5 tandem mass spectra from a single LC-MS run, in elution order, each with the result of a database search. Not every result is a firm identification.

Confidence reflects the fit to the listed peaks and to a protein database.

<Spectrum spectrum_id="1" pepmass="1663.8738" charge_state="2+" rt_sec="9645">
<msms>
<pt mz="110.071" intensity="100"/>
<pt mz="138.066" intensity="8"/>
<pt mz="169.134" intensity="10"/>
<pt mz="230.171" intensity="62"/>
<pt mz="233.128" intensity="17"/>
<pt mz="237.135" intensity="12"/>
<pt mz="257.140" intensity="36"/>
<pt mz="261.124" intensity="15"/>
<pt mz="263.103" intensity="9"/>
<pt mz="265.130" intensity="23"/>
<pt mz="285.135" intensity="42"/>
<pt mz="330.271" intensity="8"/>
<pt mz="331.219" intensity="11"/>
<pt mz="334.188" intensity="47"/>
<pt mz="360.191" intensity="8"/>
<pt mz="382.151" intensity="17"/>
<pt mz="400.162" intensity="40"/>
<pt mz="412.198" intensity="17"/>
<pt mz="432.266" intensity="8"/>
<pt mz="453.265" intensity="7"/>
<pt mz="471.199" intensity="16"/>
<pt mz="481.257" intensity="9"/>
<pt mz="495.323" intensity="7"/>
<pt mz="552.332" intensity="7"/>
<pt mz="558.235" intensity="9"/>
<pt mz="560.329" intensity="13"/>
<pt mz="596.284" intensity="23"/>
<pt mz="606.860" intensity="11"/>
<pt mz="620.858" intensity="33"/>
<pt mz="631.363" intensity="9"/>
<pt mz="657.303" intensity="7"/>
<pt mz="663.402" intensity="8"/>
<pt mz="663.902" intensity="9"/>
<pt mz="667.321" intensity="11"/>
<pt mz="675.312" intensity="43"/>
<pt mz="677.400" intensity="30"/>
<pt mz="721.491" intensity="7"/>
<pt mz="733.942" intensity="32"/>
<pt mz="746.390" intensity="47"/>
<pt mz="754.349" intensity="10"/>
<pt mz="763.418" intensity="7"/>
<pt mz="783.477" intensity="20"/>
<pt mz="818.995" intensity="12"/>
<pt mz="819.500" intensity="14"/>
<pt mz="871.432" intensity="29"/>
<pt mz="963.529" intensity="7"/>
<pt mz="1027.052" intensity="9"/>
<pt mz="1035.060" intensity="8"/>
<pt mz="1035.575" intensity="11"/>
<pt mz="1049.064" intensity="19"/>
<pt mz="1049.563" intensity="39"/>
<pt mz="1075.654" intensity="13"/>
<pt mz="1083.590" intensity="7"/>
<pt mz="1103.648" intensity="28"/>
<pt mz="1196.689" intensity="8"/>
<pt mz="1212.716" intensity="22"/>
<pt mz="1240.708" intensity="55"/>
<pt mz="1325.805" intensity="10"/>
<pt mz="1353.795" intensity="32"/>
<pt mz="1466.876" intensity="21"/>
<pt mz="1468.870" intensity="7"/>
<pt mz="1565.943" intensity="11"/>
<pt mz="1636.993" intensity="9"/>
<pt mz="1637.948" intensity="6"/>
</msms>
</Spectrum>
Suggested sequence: [TMT6plex]-TTQAN[Deamidated]K[TMT6plex]HIIVAC[Carbamidomethyl]EGNPYVPVHFDASV
Match confidence: firm, 99%
Lower-ranked matches: -
Modified residues: a TMT 6/10/11-plex tag on the N-terminus, deamidation on N5, a TMT 6/10/11-plex tag on K6 and carbamidomethylation on C12; Matched intensity: 61%; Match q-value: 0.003; Protein match: Ribonuclease pancreatic (RNASE1, P61823); Order not fixed by the main ion series: C12-E13, G14-N15, P16-V18, P19-V20, H21-V26
Peak identities:
110.071 → imm(H)
230.171 → whole tag
1240.708 → b7
746.390 → b5
334.188 → int. PVH
675.312 → y6
400.162 → int. HFD
1049.563 → b15 2+ 13C
1353.795 → b8
871.432 → y8
1103.648 → b6
596.284 → int. PVHFD
1212.716 → a7
1466.876 → b9
1049.064 → b15 2+
471.199 → int. HFDA
1075.654 → a6
560.329 → b3
331.219 → b1
667.321 → int. PVHFDA
1565.943 → b10
1325.805 → a8
481.257 → int. PVHF
1636.993 → b11
631.363 → b4
360.191 → int. PYV
432.266 → b2
721.491 → int. K[TMT6plex]HII
963.529 → b13 2+
657.303 → y6-H2O

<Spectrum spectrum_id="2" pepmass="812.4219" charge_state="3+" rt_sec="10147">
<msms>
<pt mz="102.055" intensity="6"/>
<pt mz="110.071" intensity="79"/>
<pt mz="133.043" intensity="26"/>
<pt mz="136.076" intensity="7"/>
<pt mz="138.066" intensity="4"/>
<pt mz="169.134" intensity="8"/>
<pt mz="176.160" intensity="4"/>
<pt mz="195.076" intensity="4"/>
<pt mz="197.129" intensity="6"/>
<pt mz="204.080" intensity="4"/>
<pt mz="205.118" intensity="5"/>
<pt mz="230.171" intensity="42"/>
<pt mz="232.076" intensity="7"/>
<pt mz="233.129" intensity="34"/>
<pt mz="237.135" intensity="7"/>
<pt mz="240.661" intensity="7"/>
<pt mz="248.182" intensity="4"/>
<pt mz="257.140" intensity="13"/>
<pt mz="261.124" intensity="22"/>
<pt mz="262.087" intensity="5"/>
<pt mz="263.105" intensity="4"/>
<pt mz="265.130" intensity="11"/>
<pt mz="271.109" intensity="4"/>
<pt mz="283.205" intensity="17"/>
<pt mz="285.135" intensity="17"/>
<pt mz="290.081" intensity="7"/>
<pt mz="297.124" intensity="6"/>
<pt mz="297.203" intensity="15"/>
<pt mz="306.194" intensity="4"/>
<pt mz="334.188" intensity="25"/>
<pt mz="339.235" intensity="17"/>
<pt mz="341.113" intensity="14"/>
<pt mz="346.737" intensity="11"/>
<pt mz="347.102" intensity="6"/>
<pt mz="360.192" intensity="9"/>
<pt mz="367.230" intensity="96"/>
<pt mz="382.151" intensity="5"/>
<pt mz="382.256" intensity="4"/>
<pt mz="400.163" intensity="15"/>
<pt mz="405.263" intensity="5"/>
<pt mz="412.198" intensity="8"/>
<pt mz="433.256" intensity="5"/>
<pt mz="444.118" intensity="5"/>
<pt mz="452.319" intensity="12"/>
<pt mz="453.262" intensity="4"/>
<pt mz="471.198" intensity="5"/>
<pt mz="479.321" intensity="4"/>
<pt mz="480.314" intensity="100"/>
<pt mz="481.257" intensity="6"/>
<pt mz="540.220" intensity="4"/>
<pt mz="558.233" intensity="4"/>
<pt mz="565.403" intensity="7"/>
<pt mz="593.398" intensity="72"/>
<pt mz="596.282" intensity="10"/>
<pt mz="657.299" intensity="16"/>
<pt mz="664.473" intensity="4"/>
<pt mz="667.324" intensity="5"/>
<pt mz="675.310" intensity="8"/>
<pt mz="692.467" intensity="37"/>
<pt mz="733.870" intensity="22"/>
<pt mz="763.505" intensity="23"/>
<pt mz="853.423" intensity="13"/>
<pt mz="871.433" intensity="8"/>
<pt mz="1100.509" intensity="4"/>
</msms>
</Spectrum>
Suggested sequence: unassigned

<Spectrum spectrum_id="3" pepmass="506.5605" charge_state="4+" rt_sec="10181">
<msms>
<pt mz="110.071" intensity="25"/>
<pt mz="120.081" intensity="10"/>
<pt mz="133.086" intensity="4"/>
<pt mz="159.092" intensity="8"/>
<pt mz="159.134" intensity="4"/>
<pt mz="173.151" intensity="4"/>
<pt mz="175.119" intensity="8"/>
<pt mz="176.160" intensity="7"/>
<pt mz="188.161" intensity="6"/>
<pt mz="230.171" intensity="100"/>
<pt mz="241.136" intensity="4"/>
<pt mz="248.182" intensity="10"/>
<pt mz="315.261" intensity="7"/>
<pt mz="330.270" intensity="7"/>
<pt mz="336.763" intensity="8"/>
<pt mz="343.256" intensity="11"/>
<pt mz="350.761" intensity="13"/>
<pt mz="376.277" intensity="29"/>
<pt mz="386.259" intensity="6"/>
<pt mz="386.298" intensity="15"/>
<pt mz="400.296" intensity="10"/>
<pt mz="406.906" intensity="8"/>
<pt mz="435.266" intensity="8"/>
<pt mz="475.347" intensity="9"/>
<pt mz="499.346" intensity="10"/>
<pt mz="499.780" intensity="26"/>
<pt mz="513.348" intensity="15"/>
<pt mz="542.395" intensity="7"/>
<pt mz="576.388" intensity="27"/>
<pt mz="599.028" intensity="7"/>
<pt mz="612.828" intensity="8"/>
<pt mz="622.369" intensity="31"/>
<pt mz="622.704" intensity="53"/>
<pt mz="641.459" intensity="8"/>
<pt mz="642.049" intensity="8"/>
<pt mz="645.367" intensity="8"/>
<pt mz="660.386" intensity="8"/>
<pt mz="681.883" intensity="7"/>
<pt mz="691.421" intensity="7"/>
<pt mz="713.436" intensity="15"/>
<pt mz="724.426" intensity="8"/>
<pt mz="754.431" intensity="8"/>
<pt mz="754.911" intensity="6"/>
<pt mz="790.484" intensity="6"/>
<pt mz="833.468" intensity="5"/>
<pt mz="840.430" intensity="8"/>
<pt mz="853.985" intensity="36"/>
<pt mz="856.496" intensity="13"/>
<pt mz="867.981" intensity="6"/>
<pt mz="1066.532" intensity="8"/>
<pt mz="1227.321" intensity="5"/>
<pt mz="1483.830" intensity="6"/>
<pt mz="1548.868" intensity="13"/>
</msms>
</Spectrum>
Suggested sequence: no confident match

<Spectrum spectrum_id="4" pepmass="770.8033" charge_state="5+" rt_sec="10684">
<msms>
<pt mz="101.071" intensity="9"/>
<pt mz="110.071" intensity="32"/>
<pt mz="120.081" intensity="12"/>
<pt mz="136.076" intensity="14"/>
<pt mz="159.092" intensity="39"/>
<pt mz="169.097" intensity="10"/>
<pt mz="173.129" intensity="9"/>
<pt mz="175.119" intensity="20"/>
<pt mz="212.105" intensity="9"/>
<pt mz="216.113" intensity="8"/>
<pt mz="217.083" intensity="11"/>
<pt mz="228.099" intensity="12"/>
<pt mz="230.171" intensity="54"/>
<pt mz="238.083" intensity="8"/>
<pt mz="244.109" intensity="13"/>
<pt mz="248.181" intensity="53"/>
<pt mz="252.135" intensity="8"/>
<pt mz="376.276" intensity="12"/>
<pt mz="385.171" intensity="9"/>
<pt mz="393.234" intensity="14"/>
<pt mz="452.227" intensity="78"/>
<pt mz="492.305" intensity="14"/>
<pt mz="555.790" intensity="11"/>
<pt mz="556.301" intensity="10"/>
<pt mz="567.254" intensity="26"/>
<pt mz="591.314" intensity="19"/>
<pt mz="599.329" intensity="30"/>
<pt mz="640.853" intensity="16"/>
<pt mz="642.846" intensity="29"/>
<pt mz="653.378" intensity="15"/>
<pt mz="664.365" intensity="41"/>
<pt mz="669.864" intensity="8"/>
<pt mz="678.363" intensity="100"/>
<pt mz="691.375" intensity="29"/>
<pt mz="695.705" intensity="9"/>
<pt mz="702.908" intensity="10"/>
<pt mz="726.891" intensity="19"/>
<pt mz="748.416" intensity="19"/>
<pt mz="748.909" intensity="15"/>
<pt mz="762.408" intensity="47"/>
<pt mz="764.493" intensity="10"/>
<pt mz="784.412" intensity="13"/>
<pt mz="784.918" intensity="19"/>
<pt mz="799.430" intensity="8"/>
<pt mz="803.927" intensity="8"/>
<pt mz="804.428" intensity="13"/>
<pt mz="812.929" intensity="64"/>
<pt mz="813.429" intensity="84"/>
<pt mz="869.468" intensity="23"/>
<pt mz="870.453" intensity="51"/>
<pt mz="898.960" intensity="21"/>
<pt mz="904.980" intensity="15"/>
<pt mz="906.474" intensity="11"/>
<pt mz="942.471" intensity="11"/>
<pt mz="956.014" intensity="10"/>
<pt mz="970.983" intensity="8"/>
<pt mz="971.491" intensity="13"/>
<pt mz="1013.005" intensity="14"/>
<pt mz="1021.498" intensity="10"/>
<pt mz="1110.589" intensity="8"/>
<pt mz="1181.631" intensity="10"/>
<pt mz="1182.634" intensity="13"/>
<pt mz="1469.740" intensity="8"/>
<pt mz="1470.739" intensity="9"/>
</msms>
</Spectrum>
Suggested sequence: [TMT6plex]-YVLTGRYDSAPATDGSGTALGWTVAWK[TMT6plex]N[Deamidated]NYR
Match confidence: firm, 98%
Lower-ranked matches: -
Modified residues: a TMT 6/10/11-plex tag on the N-terminus, a TMT 6/10/11-plex tag on K27 and deamidation on N28; Matched intensity: 74%; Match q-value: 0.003; Protein match: Streptavidin (P22629); Order not fixed by the main ion series: L3-D8, L20-G21, W26-K27, N29-Y30
Peak identities:
678.363 → b10 2+
813.429 → b13 2+ 13C
452.227 → y3
812.929 → b13 2+
230.171 → whole tag
870.453 → b14 2+
762.408 → b12 2+
159.092 → imm(W)
599.329 → b8 2+
642.846 → b9 2+
691.375 → y9 2+
567.254 → y4
869.468 → y12 2+
898.960 → b15 2+
175.119 → y1
726.891 → b11 2+
591.314 → y7 2+
784.918 → y10 2+ 13C
640.853 → y8 2+
904.980 → y13 2+
1013.005 → b18-NH3 2+
393.234 → b1
492.305 → b2
136.076 → imm(Y)
1182.634 → y7 13C
971.491 → b17 2+ 13C
804.428 → b13-NH3 2+
244.109 → int. GW
784.412 → y10 2+
942.471 → b16 2+
217.083 → int. TD
1181.631 → y7
169.097 → int. AP
1021.498 → b18 2+
385.171 → int. PATD
216.113 → int. GW-CO
1110.589 → y6
803.927 → b13-H2O 2+
970.983 → b17 2+

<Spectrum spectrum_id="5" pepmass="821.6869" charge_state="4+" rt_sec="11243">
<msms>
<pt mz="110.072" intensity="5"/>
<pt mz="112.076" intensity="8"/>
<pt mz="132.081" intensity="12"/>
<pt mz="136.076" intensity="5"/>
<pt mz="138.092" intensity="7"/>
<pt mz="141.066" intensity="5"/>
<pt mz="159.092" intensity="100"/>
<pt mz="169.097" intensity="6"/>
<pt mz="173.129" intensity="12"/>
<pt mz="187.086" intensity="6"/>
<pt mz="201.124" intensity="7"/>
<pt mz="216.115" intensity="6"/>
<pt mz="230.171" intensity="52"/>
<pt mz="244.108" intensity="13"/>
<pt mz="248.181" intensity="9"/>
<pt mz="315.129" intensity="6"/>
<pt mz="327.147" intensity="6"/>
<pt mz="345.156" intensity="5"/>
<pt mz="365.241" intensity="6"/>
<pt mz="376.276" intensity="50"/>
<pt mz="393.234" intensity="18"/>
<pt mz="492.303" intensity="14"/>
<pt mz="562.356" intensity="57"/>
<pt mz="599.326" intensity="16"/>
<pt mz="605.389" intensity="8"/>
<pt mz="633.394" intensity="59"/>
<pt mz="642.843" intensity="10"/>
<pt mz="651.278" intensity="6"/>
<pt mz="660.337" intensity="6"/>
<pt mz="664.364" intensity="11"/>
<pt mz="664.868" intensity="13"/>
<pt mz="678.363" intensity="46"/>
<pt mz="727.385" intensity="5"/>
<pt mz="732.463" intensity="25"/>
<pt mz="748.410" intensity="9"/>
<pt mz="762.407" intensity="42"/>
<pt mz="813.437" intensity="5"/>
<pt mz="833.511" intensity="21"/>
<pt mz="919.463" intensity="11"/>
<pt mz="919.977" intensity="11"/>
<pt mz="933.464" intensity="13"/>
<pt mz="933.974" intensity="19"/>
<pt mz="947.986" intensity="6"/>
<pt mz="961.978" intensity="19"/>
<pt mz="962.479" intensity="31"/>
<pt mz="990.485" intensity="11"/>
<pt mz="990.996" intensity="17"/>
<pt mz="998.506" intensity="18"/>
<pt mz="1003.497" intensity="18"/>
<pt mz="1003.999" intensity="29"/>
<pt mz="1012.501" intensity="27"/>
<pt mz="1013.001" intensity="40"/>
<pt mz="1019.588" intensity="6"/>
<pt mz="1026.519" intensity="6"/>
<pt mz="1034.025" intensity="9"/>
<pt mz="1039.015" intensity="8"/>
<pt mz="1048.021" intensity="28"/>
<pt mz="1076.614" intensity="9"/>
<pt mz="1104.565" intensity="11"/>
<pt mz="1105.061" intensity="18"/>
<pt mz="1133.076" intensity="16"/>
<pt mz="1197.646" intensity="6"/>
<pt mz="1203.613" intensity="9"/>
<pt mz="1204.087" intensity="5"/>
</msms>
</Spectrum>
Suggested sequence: [TMT6plex]-YVLTGRYDSAPATD[Dehydrated]GSGTALGWTVAWK[TMT6plex]
Match confidence: tentative, 50%
Lower-ranked matches: [TMT6plex]-YVLTGRYDSAPAT[Dehydrated]DGSGTALGWTVAWK[TMT6plex] (speculative, 20%); [TMT6plex]-YVLTGRYDSAPATDGS[Dehydrated]GTALGWTVAWK[TMT6plex] (speculative, 15%)
The fragments leave the site open.
Protein match: Streptavidin (P22629)
Peak identities under the best match:
159.092 → imm(W)
633.394 → y3
562.356 → y2
230.171 → whole tag
376.276 → y1
678.363 → b10 2+
762.407 → b12 2+
1013.001 → b18 2+ 13C
962.479 → b17 2+ 13C
1003.999 → b18-H2O 2+ 13C
1048.021 → b19 2+
1012.501 → b18 2+
732.463 → y4
833.511 → y5
961.978 → b17 2+
1003.497 → b18-H2O 2+
393.234 → b1
1105.061 → b20 2+ 13C
1133.076 → b21 2+
599.326 → b8 2+
492.303 → b2
244.108 → int. GW
933.464 → b16 2+
173.129 → int. TV-CO
1104.565 → b20 2+
642.843 → b9 2+
1076.614 → y7
1039.015 → b19-H2O 2+
605.389 → b3
201.124 → int. TV
1019.588 → y6
327.147 → int. GWT-H2O
216.115 → int. GW-CO
169.097 → int. AP
365.241 → a1
1197.646 → b8
345.156 → int. GWT
136.076 → imm(Y)

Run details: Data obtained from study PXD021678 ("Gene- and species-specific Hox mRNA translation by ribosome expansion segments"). Biological source: Mus musculus. The study asks how a stem-loop in the 5' UTR of mouse Hoxa9 mRNA recruits ribosomes through rRNA expansion segment ES9S. RNA-protein complexes were pulled down with 4xS1m-aptamer fusion RNAs (Hoxa9 elements P3 and P4 in C3H/10T1/2 cell lysate; Hoxa9 IRES180 and an unrelated viral IRES in E11.5 embryo lysate) against an aptamer-only control, and quantified by TMT 6plex. Sample details: strain: C3H/10T1/2; material: cell lysate; extract: 4xS1m aptamer RNA pulldown, RNase A eluate. Cleavage enzyme: trypsin. Instrument: LTQ Orbitrap Elite, HCD.